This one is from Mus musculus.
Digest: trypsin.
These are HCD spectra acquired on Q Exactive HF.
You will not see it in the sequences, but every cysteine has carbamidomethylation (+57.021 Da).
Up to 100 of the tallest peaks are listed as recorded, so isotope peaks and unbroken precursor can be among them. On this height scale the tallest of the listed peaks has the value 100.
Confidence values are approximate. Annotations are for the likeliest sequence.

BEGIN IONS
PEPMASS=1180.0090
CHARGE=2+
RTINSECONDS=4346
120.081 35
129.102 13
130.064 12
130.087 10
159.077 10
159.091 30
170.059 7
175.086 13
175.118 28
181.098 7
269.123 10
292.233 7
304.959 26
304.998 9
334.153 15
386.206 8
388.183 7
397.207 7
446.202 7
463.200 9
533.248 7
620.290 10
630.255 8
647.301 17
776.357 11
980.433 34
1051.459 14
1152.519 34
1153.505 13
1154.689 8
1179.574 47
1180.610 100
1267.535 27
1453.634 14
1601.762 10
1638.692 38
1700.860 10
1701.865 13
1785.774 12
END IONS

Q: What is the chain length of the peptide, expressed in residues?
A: 20 residues in total.

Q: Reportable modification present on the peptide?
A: No, none to report.

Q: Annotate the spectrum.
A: 533.248: y4, 647.301: y5 +N, 776.357: y6 +E, 980.433: y8 +GF, 1051.459: y9 +A, 1152.519: y10 +T, 1267.535: y11 +D, 1453.634: y12 +W, 1638.692: y14 +GQ, 1785.774: y15 +F, 446.202: b4, 129.102: y1-H2O, 130.087: y1-NH3, 386.206: y3-H2O, 159.077: internal TG, 388.183: internal TGTQ, 120.081: F immonium, 159.091: W immonium

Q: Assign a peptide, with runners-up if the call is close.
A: WTGTQFGQWDTAGFENEEQK [firm]

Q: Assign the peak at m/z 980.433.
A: m/z 980.433 is identified as y8, representing the last 8 residues (GFENEEQK), charge 1+.

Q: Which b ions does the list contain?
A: b4.

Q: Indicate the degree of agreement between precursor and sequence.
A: The error is -6.5 ppm relative to the theoretical m/z of 1180.0167.

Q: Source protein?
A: Lysine-rich nucleolar protein 1 (Knop1, Q9Z2Q2), residues 374 to 393.